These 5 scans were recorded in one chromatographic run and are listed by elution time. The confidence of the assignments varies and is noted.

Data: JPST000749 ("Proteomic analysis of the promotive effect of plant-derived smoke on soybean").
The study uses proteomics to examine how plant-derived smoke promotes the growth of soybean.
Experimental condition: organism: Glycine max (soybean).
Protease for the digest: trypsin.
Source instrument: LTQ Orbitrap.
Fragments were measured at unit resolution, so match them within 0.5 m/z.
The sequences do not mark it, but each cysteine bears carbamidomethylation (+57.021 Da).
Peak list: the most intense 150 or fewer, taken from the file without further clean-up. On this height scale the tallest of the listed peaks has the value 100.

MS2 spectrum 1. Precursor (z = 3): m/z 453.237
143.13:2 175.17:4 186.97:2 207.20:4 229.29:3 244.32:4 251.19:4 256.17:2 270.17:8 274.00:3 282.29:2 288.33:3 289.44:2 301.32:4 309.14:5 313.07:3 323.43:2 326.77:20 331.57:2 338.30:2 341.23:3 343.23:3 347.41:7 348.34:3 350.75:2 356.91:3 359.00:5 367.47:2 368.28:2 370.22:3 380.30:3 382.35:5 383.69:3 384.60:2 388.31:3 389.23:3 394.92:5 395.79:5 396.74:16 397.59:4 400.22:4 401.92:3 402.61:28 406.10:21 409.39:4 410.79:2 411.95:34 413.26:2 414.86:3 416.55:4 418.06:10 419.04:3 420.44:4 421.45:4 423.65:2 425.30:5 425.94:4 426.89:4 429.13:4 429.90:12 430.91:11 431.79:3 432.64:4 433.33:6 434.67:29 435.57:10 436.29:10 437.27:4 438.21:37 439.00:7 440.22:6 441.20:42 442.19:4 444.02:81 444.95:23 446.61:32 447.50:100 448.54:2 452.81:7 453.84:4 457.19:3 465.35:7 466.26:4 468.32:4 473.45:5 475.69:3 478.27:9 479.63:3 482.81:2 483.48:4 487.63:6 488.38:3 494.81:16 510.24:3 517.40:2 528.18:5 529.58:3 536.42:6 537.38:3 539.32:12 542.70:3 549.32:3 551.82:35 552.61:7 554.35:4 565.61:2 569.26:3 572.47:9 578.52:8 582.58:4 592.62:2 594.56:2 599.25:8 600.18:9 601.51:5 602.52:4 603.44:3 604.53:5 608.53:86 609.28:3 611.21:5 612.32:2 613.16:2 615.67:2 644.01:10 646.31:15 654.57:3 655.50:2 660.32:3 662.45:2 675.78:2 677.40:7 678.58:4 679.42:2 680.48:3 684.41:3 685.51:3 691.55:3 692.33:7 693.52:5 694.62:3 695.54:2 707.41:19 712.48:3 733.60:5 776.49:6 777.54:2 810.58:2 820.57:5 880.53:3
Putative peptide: HGSPVPALADHTR, probability 0.30
Ion assignments: prec-H2O+++ = 447.50; y8++ = 441.20; b7 = 646.31; b5 = 478.27; y5 = 599.25; y1 = 175.17; y8 = 880.53; y3 = 413.26

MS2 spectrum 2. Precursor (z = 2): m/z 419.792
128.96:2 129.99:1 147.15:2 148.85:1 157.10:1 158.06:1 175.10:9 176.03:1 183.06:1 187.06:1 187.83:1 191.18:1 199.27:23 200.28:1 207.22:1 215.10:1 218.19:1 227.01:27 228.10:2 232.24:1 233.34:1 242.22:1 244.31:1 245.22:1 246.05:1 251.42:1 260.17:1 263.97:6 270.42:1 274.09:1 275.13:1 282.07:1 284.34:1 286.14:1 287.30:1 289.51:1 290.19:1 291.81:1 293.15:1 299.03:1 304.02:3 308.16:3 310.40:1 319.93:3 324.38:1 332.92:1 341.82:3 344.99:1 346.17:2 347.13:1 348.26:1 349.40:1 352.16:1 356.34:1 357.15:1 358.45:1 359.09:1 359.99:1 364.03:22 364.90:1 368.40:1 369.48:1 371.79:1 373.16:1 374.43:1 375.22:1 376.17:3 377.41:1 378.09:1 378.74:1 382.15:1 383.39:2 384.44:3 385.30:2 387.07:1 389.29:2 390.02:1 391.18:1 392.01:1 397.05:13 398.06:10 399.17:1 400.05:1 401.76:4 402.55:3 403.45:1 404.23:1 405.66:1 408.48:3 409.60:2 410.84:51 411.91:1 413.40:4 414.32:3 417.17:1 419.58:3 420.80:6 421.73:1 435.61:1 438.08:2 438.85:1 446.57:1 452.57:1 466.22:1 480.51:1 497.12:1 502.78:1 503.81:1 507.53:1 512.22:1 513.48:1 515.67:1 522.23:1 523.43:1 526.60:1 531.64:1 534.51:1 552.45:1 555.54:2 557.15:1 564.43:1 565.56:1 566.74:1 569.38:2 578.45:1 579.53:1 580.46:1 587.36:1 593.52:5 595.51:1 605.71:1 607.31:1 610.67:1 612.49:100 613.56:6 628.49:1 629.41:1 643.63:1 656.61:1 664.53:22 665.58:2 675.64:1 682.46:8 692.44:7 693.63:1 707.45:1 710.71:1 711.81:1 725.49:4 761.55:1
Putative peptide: LIGPVLVK, probability 0.75
Ion assignments: y6 = 612.49; prec-H2O++ = 410.84; b2 = 227.01; a2 = 199.27; a7 = 664.53; b7 = 692.44; y6 isotope = 613.56; b6 = 593.52; y7 = 725.49; y1 = 147.15; b7 isotope = 693.63

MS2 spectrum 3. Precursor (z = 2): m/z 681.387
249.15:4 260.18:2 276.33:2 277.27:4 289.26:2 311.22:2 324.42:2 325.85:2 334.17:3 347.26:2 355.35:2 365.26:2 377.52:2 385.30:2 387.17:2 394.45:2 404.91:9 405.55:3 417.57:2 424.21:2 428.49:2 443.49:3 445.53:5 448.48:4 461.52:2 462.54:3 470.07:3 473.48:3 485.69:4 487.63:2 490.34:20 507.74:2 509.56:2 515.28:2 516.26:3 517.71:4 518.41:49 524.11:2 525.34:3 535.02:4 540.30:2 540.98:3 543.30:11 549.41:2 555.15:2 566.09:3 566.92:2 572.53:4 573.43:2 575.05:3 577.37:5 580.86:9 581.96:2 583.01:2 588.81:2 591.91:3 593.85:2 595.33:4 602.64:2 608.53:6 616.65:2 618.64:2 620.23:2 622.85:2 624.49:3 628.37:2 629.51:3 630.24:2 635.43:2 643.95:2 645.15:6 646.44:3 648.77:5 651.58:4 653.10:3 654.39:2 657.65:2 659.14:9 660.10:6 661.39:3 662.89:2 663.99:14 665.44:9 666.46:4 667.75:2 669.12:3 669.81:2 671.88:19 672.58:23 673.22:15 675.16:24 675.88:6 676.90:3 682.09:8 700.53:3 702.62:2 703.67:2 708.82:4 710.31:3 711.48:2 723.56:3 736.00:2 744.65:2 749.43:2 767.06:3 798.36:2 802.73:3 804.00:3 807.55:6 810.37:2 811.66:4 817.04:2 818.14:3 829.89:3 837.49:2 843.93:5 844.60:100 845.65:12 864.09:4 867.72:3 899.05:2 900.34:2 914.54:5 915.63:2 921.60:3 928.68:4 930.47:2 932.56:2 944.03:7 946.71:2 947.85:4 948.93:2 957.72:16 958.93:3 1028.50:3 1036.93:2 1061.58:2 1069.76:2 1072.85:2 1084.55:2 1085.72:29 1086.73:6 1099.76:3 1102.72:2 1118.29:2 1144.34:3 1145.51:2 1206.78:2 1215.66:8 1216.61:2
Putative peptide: LYGALPEGLTSLK, probability 0.99
Modifications: none
Theoretical neutral mass: 1360.7602 Da
Backbone bonds with an ion: 6 of 12
Ion assignments: y8 = 844.60; b5 = 518.41; y11 = 1085.72; prec-H2O++ = 672.58; a5 = 490.34; y9 = 957.72; y8 isotope = 845.65; y11++ or y5-H2O = 543.30; b12 = 1215.66; y11 isotope = 1086.73; b9 = 914.54; b2 = 277.27; b11 = 1102.72; b12 isotope = 1216.61; b9 isotope = 915.63

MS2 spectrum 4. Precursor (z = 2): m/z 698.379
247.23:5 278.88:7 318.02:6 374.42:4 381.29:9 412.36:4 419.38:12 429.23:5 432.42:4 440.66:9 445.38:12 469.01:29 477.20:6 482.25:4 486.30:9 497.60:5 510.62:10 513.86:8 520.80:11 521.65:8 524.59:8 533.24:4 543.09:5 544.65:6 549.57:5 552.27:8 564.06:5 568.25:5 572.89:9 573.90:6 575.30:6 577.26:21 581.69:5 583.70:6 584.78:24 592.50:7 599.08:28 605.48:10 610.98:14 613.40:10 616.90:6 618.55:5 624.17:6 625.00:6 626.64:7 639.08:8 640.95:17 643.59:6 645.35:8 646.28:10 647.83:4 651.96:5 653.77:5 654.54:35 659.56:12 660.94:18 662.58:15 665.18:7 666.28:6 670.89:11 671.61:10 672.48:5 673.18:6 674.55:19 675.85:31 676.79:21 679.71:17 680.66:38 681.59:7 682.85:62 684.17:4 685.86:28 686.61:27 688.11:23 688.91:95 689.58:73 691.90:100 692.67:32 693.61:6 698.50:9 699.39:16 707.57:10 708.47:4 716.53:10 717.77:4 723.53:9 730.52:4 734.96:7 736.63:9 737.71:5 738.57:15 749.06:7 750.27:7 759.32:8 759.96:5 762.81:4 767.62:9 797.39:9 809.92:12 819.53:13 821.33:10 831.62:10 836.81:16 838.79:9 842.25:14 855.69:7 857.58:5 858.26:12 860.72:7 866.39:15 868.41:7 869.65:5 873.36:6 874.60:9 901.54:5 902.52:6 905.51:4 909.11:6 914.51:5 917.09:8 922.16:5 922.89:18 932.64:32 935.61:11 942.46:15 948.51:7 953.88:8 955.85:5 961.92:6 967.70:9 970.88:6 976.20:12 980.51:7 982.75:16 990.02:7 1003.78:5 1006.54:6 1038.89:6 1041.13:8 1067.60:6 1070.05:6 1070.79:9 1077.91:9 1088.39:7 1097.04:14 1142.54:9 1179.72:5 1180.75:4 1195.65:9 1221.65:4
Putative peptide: unassigned

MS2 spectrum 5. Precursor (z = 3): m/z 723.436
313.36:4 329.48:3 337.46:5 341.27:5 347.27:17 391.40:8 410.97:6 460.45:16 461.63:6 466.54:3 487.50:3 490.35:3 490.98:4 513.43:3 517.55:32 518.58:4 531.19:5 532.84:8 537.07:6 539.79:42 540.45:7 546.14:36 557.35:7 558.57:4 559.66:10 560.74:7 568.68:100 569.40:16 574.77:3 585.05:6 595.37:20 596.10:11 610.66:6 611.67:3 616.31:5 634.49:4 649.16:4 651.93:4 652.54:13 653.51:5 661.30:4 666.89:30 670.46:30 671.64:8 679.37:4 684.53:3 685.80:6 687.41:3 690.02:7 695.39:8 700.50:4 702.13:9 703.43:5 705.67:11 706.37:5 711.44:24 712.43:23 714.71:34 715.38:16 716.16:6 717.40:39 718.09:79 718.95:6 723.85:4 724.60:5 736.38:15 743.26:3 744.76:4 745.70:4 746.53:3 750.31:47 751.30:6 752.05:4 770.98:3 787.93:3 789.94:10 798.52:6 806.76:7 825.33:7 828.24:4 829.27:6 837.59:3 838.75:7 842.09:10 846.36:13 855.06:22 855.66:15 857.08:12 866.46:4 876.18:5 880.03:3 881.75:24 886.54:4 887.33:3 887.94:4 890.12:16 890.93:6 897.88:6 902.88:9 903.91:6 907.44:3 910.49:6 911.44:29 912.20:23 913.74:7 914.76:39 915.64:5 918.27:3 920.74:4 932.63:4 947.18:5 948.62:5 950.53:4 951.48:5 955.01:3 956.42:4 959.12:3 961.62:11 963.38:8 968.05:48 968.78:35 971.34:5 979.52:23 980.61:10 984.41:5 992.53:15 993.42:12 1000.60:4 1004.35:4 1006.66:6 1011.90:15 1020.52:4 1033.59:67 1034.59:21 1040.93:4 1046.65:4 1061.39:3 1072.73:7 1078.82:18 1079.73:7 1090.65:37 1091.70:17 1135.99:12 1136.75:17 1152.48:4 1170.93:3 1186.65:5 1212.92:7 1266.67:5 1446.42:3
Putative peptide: unassigned